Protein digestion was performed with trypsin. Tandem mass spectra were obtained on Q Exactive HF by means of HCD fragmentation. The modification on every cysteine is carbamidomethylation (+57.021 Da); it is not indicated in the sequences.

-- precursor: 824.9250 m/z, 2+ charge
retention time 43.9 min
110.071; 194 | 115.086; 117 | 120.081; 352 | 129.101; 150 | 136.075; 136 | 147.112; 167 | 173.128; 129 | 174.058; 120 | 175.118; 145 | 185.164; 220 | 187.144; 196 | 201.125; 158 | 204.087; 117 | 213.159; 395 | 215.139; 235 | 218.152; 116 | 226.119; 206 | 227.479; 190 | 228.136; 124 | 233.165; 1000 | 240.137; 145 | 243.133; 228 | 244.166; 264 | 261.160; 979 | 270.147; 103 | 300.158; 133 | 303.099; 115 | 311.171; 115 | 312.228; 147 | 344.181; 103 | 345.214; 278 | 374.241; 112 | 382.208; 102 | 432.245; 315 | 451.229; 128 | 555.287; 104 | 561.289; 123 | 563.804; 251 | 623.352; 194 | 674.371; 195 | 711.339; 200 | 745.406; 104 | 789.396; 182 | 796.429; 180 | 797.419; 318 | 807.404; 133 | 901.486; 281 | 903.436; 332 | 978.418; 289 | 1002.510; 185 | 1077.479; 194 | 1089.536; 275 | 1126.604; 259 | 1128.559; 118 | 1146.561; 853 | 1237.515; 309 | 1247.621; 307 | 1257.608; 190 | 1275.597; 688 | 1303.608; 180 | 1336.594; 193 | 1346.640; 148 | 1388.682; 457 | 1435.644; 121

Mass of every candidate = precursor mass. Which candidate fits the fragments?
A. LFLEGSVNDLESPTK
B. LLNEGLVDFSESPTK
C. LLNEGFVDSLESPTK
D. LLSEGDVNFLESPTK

A, peptide LFLEGSVNDLESPTK. The counts of b and y ions that match are 14 for A, 4 for B, 5 for C and 5 for D.

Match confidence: 99%
Peak labels: a2 = 233.165, b2 = 261.160, y11 = 1146.561, y12 = 1275.597, y13 = 1388.682, F immonium = 120.081, y8 = 903.436, y4 = 432.245, y3 = 345.214, y10 = 1089.536, internal LE-CO = 215.139, internal LE = 243.133, y6 = 674.371, y12-H2O = 1257.608, y9 = 1002.510, y7 = 789.396, y1 = 147.112, y1-H2O = 129.101, y5 = 561.289, y11-H2O = 1128.559, b3 = 374.241